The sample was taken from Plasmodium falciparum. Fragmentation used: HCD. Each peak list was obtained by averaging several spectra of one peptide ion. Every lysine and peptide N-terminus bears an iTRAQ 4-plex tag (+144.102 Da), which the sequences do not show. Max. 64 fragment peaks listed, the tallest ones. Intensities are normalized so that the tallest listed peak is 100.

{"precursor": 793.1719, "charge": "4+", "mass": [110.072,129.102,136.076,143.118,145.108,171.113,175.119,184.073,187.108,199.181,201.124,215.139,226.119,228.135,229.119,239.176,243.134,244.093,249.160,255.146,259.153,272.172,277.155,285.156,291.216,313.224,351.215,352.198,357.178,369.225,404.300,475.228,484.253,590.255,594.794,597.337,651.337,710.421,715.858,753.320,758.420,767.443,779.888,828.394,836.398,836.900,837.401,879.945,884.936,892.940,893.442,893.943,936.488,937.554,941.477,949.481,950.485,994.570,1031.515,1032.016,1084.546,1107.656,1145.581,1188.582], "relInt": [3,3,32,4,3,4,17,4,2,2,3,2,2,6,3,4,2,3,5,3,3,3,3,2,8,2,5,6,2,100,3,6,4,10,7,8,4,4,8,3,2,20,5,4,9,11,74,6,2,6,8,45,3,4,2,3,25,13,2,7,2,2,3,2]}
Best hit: NTDDYYKLEQDLIYLGGLGIIDPPR
Estimated confidence: very strong
Modifications: only the fixed ones
Monoisotopic mass: 3168.6587 Da
Backbone bonds with an ion: 22 of 24
Order not shown by the fragments: T2-D3, Y6-K7
Annotated peaks: {"y3": 369.23, "b11++": 837.40, "b12++": 893.94, "imm(Y)": 136.08, "b13++": 950.49, "y7": 767.44, "y1": 175.12, "y10": 994.57, "b4": 590.26, "y5": 597.34, "b9++": 715.86, "b7++": 594.79, "b14++": 1032.02, "b3": 475.23, "y3-NH3": 352.20, "internal LGG": 228.14, "internal IY-CO": 249.16, "y3-H2O": 351.22, "b10++": 779.89, "b8++": 651.34, "y4": 484.25, "internal LG-CO": 143.12, "y6": 710.42, "b11-H2O++": 828.39, "internal LG": 171.11, "y9": 937.55, "b5": 753.32, "internal QD": 244.09, "internal DL": 229.12, "internal DL-CO": 201.12, "internal IY": 277.16, "b1": 259.15, "b17++": 1145.58, "whole tag": 145.11, "y2-NH3": 255.15, "y2": 272.17, "b12-H2O++": 884.94, "internal LE-CO": 215.14, "internal GGLG": 285.16, "internal LE": 243.13, "y11": 1107.66, "b13-H2O++": 941.48, "b7": 1188.58, "internal QDL": 357.18}